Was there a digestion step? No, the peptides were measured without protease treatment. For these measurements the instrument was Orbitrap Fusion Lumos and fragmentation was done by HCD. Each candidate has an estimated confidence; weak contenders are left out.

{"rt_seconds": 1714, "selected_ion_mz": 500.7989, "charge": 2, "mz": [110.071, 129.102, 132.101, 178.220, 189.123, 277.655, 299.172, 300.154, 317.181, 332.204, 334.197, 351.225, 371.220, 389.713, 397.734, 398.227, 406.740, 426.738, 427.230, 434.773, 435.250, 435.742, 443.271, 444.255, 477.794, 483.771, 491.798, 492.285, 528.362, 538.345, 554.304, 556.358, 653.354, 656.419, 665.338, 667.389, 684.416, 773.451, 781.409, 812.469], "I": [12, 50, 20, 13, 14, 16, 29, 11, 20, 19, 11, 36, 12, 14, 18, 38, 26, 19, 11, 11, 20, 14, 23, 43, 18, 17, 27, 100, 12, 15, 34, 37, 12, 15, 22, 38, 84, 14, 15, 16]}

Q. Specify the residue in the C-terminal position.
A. Leucine or isoleucine, L/I.

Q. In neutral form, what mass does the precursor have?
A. The calculation (m/z − 1.00728) × 2 returns 999.583 Da.

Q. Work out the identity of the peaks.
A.
  132.101 y1
  189.123 y2
  317.181 y3
  773.451 y7
  443.271 b4
  556.358 b5
  684.416 b6
  812.469 b7
  406.740 b7(2+)
  435.250 b8(2+)
  299.172 y3-H2O
  300.154 y3-NH3
  427.230 y4-H2O
  538.345 b5-H2O
  667.389 b6-NH3
  334.197 b6-NH3(2+)
  397.734 b7-H2O(2+)
  398.227 b7-NH3(2+)
  426.738 b8-NH3(2+)
  528.362 a5
  656.419 a6
  492.285 parent-NH3(2+)

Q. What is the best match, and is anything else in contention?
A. ARSKLQQGL (99%)

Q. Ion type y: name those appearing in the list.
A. y1, y2, y3 and y7.